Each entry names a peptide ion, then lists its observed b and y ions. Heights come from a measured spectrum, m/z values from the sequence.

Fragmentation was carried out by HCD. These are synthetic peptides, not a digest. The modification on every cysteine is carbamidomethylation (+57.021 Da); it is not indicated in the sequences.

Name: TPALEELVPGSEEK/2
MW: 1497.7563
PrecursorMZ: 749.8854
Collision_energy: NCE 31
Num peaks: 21
147.113 4 y1
199.108 13 b2
270.145 28 b3
276.155 4 y2
383.229 12 b4
405.198 1 y3
492.230 2 y4
494.253 4 y9(2+)
512.271 9 b5
549.251 4 y5
641.314 11 b6
646.304 100 y6
699.362 10 y13(2+)
745.373 21 y7
754.398 12 b7
853.467 9 b8
858.457 11 y8
987.499 19 y9
1116.542 21 y10
1229.626 10 y11
1300.663 7 y12

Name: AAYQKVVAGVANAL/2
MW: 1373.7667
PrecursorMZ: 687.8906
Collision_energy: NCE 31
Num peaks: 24
132.102 15 y1
143.081 14 b2
203.139 49 y2
306.145 20 b3
317.182 23 y3
388.219 15 y4
434.203 27 b4
444.751 33 b9(2+)
494.285 50 b10(2+)
529.803 22 b11(2+)
544.309 6 y6
562.298 16 b5
586.825 15 b12(2+)
615.346 11 y7
622.343 83 b13(2+)
661.367 59 b6
760.435 58 b7
831.472 40 b8
888.494 100 b9
941.578 6 y10
987.562 68 b10
1058.599 40 b11
1069.636 4 y11
1172.642 9 b12

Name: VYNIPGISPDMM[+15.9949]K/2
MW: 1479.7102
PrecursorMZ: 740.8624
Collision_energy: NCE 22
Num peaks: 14
263.139 4 b2
377.182 46 b3
419.196 1 y7(2+)
490.266 24 b4
496.233 7 y9(2+)
552.775 1 y10(2+)
637.268 4 y5
724.300 7 y6
757.424 3 b7
844.456 1 b8
894.406 3 y8
991.459 100 y9
1104.543 3 y10
1218.586 4 y11

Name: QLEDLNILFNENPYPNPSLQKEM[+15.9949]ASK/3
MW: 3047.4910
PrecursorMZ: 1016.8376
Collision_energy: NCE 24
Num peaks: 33
147.113 8 y1
234.145 8 y2
242.150 46 b2
305.182 8 y3
371.193 17 b3
486.219 17 b4
567.795 33 y10(2+)
599.304 12 b5
673.343 100 y12(2+)
709.355 12 y6
713.346 17 b6
754.874 8 y13(2+)
803.401 54 y14(2+)
826.430 29 b7
837.413 8 y7
860.422 38 y15(2+)
924.943 17 y16(2+)
981.965 46 y17(2+)
1055.499 67 y18(2+)
1112.041 92 y19(2+)
1134.582 29 y10
1168.583 25 y20(2+)
1200.626 8 b10
1225.605 42 y21(2+)
1248.625 8 y11
1282.147 8 y22(2+)
1329.668 8 b11
1339.660 17 y23(2+)
1345.678 58 y12
1372.665 25 b23(2+)
1404.181 33 y24(2+)
1443.711 12 b12
1605.794 12 y14

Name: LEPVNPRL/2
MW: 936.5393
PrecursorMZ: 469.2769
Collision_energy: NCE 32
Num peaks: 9
132.102 4 y1
243.134 16 b2
348.214 48 y6(2+)
385.256 16 y3
499.299 48 y4
598.367 28 y5
695.420 100 y6
806.452 3 b7
824.462 2 y7

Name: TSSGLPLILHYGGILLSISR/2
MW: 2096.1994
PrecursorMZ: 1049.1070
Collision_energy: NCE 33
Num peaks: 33
175.119 10 y1
189.087 2 b2
262.151 7 y2
333.140 16 b4
375.235 2 y3
446.225 16 b5
462.267 12 y4
543.277 8 b6
575.351 9 y5
608.346 13 y11(2+)
620.340 5 b12(2+)
656.361 17 b7
664.888 2 y12(2+)
688.435 10 y6
721.430 10 y13(2+)
769.445 15 b8
777.972 2 y14(2+)
801.519 3 y7
826.498 95 y15(2+)
858.541 10 y8
882.529 6 b9
883.040 3 y16(2+)
911.551 3 y17(2+)
915.562 66 y9
955.067 8 y18(2+)
1019.588 12 b10
1078.625 81 y10
1182.652 6 b11
1215.684 100 y11
1328.769 89 y12
1441.853 19 y13
1554.937 5 y14
1651.989 39 y15

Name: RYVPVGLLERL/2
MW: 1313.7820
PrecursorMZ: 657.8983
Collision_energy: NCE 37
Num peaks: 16
132.102 12 y1
288.203 41 y2
320.172 12 b2
419.240 24 b3
448.782 6 y8(2+)
592.351 35 b10(2+)
615.361 12 b5
672.383 47 b6
700.435 12 y6
785.467 65 b7
799.504 6 y7
896.556 100 y8
898.551 29 b8
995.625 29 y9
1027.594 41 b9
1158.688 41 y10

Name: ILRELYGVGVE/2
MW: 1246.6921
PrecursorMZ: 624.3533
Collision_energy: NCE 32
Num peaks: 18
148.060 47 y1
227.175 2 b2
247.129 12 y2
304.150 6 y3
383.277 5 b3
403.219 2 y4
423.248 2 b7(2+)
460.240 1 y5
501.293 2 b9(2+)
512.319 5 b4
625.403 8 b5
788.466 15 b6
845.488 45 b7
944.556 30 b8
1001.578 100 b9
1021.531 4 y9
1100.646 9 b10
1134.615 2 y10